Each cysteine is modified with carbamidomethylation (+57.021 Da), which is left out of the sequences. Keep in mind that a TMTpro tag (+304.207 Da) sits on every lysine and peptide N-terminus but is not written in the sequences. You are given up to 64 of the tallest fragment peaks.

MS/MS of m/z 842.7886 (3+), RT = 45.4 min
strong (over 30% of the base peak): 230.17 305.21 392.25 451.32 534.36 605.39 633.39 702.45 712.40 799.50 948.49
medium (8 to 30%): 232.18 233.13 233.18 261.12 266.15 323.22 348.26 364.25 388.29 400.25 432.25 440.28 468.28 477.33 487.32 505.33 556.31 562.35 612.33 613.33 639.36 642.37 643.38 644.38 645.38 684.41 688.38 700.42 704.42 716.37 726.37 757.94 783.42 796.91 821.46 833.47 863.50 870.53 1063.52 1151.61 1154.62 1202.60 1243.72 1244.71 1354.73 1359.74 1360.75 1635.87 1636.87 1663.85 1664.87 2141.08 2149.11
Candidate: SIGAAEDDRPYLAPPAM[+15.9949]K (99%)
Molecular formula: C99[13C]14H182N24[15N]4O34S
Calculated mass: 2525.3445 Da
Protein's organism: Rattus norvegicus
Neutral mass: 2525.344 Da
Order taken from the database: R9-L12, P14-M17
Explained peaks: 799.50 y5-CH4SO, 392.25 b1, 451.32 y1, 305.21 intact tag, 948.49 b7, 633.39 b4, 534.36 a3, 605.39 a4, 702.45 y4-CH4SO, 505.33 b2, 562.35 b3, 1063.52 b8, 1636.87 a13 iso1, 704.42 b5, 833.47 b6, 1664.87 b13 iso1, 400.25 y5-CH4SO^2, 863.50 y5, 1663.85 b13, 1202.60 b9-NH3, 477.33 a2, 1635.87 a13, 364.25 a1, 870.53 y6-CH4SO, 796.91 b12^2, 821.46 parent-CH4SO^3, 432.25 y5^2, 266.15 internal APP, 487.32 b2-H2O

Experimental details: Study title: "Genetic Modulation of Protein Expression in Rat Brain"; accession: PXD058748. The sample was taken from Rattus norvegicus. The sample: material: whole brain. Enzyme used for proteolysis: trypsin. Which instrument and fragmentation? Orbitrap Fusion and HCD.